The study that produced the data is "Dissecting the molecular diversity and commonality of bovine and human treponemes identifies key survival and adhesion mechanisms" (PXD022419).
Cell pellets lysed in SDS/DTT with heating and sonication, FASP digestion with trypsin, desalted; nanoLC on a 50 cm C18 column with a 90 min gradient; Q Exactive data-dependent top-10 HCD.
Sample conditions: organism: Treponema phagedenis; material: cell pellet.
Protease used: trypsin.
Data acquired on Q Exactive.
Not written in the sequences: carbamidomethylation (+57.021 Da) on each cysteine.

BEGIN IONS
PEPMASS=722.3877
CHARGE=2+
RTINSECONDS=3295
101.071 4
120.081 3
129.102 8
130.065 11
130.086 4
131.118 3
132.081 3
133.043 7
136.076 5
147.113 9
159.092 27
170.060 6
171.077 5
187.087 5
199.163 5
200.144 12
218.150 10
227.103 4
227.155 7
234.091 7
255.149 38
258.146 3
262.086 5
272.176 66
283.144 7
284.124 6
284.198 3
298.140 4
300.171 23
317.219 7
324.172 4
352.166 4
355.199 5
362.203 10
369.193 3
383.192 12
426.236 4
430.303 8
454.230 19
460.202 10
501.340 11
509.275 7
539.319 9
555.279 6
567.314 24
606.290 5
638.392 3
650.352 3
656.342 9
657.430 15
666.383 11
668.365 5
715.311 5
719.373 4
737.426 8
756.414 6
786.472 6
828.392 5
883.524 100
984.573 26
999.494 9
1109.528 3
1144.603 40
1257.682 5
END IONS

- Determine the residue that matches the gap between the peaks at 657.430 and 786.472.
  That is a gap of 129.042, so it matches glutamate (E) (residue mass 129.043).

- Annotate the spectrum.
  y(1)-H2O at 129.102, y(1)-NH3 at 130.086, imm C(cam) at 133.043, y(1) at 147.113, imm W at 159.092, y(2) at 218.150, PE internal at 227.103, CT-CO internal at 234.091, CT internal at 262.086, a(2) at 272.176, PEG internal at 284.124, VAI internal at 284.198, b(2) at 300.171, y(3) at 317.219, PEGV internal at 383.192, y(4) at 430.303, PEGVA internal at 454.230, b(3) at 460.202, y(5) at 501.340, PEGVAI internal at 567.314, y(7) at 657.430, y(8) at 786.472, y(9) at 883.524, y(10) at 984.573, y(11) at 1144.603, y(12) at 1257.682

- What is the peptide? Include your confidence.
  1. WLCTPEGVAIVAK (99%)

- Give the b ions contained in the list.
  b2 and b3.